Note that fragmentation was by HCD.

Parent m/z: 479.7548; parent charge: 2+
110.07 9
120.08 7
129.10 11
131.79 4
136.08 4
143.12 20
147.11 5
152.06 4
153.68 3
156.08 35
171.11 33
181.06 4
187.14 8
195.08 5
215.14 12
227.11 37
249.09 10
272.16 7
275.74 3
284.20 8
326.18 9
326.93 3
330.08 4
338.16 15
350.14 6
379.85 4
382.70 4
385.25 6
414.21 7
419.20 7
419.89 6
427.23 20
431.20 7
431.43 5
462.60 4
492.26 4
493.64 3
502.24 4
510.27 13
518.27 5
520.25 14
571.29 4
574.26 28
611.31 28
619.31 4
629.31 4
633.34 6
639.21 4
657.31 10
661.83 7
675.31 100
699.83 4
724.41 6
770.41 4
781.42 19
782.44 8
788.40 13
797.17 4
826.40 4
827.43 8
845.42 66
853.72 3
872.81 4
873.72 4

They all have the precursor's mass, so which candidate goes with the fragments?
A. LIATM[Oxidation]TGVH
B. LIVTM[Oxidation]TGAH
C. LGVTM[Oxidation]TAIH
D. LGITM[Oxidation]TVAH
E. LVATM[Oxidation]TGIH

LGITM[Oxidation]TVAH, option D. b and y ions matched in the spectrum: 2 for A, 3 for B, 6 for C, 13 for D and 10 for E.

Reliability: 99%
Annotation: 110.07 imm(H); 143.12 a2; 156.08 y1; 171.11 b2; 187.14 internal IT-CO; 215.14 internal IT; 227.11 y2; 249.09 internal TM[Oxidation]; 272.16 internal GIT; 284.20 b3; 326.18 y3; 338.16 y6++; 350.14 internal TM[Oxidation]T; 385.25 b4; 414.21 y8-H2O++; 419.20 internal GITM[Oxidation]; 427.23 y4; 510.27 y5-CH4SO; 574.26 y5; 611.31 y6-CH4SO; 633.34 b6; 657.31 y6-H2O; 675.31 y6; 781.42 y8-CH4SO; 788.40 y7; 845.42 y8